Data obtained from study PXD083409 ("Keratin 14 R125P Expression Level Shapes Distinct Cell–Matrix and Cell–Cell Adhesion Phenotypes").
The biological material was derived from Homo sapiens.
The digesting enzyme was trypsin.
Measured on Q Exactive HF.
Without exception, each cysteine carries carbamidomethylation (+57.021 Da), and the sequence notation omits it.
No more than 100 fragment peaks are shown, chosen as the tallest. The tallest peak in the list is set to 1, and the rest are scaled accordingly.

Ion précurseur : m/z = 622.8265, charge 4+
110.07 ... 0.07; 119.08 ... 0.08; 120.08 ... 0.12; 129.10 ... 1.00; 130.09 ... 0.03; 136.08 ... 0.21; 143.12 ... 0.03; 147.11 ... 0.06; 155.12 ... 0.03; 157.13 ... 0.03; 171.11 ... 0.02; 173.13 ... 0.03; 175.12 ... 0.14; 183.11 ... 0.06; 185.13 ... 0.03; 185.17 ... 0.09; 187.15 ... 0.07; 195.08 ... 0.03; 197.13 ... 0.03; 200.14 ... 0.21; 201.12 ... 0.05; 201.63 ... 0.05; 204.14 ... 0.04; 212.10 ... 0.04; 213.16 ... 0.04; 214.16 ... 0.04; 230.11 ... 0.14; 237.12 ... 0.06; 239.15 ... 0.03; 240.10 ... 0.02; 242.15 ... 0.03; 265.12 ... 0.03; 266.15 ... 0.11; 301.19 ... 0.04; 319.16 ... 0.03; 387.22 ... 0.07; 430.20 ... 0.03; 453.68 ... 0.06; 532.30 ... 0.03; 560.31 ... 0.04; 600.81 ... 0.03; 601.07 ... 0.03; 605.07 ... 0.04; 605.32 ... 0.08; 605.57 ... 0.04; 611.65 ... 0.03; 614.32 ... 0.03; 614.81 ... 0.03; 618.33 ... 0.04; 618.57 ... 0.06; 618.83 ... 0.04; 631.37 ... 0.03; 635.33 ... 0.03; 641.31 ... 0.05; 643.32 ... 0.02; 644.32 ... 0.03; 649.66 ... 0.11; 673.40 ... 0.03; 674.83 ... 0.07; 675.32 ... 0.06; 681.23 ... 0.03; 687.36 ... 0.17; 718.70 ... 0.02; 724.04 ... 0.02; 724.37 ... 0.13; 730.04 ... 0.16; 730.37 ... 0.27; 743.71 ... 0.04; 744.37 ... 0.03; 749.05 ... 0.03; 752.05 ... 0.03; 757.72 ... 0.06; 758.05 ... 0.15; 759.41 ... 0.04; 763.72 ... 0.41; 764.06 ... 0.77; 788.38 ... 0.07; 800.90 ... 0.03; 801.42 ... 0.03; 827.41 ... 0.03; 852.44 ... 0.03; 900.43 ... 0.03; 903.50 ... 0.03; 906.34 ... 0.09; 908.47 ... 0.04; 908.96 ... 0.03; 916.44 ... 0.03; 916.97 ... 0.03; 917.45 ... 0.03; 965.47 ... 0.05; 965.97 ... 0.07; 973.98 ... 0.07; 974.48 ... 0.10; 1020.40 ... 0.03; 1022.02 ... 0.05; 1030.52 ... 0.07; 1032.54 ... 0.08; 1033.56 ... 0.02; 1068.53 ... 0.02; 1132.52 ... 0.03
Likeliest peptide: AKTQINSQLRPMMSELEERAR (prob. 99%)
PTMs: none | Molecular formula: C102H178N34O34S2 | Explained intensity: 45% | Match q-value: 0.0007 | From protein: Laminin subunit gamma-2 (LAMC2, Q13753) | Location: 1130-1150 | Stretches of unproven order: S7-R10, P11-E15, L16-E17, R19-A20
Labelled peaks: 175.12: y1; 201.63: y3 2+; 266.15: y4 2+; 387.22: y6 2+; 674.83: y11 2+; 916.97: y15 2+; 611.65: y15 3+; 973.98: y16 2+; 649.66: y16 3+; 1030.52: y17 2+; 687.36: y17 3+; 730.04: y18 3+; 763.72: y19 3+; 605.07: y20 4+; 200.14: b2; 301.19: b3; 643.32: y5-NH3; 744.37: y12-NH3 2+; 800.90: y13-NH3 2+; 965.47: y16-NH3 2+; 1022.02: y17-NH3 2+; 183.11: b2-NH3; 618.33: precursor-H2O 4+; 618.57: precursor-NH3 4+; 605.32: y20 4+ M+1; 605.57: y20 4+ M+2; 618.83: precursor-NH3 4+ M+1; 730.37: y18 3+ M+1; 764.06: y19 3+ M+1; 965.97: y16-NH3 2+ M+1; 974.48: y16 2+ M+1